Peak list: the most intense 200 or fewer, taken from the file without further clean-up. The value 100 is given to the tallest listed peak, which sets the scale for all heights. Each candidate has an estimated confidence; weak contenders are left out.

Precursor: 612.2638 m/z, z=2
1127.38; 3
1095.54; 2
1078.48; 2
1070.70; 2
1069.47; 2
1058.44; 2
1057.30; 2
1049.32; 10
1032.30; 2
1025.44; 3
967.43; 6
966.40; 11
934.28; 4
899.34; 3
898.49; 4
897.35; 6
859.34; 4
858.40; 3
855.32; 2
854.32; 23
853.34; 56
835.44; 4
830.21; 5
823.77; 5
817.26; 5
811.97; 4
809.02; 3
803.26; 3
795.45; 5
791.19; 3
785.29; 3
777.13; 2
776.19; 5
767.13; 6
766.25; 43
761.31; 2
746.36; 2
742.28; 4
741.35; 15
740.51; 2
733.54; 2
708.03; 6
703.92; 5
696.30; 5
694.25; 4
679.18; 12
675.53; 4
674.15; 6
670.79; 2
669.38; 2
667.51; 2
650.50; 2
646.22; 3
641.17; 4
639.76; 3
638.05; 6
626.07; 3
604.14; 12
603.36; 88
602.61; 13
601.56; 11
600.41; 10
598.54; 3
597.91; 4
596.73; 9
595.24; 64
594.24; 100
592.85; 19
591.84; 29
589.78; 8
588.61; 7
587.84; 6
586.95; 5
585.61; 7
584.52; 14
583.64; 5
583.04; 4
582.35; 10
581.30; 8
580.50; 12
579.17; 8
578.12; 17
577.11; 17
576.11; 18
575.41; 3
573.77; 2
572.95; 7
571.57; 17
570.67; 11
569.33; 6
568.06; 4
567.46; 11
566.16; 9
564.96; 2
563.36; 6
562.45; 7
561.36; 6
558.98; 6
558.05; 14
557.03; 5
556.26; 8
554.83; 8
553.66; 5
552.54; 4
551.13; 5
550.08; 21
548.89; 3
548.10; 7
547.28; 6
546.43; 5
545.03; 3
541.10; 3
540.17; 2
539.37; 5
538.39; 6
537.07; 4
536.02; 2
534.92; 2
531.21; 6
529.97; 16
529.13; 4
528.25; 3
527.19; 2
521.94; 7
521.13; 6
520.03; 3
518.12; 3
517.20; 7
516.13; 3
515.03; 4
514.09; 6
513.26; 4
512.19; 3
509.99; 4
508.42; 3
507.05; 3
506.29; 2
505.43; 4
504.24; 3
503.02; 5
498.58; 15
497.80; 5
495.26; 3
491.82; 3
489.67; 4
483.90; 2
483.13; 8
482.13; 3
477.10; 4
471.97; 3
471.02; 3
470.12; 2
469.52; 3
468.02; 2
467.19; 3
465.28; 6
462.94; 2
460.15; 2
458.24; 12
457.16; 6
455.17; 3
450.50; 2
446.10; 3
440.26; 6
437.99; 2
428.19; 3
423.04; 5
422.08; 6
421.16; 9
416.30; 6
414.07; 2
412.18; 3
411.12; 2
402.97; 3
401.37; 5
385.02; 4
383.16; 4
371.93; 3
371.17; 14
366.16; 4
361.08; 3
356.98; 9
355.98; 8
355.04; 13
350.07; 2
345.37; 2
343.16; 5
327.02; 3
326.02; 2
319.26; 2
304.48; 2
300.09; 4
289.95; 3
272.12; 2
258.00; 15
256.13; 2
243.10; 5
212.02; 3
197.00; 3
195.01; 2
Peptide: AGELSSEEMDR, probability 99%
Mods: none
Chemical formula: C47H78N14O22S
Monoisotopic mass: 1222.5136 Da
Intensity explained: 24%
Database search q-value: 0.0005
Explained peaks: b3 at 258.00, b4 at 371.17, y3 at 421.16, b5 at 458.24, b6-H2O at 527.19, y4 at 550.08, y4 13C at 551.13, precursor-H2O++ at 603.36, b7 at 674.15, y5 at 679.18, y6 at 766.25, y6 13C at 767.13, b8 at 803.26, y7 at 853.34, y7 13C at 854.32, b9 at 934.28, y8 at 966.40, y8 13C at 967.43, b10 at 1049.32

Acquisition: Digestion protease: trypsin. Precursor fragmentation: CID. The fragment scans are low resolution (about ±0.5 m/z).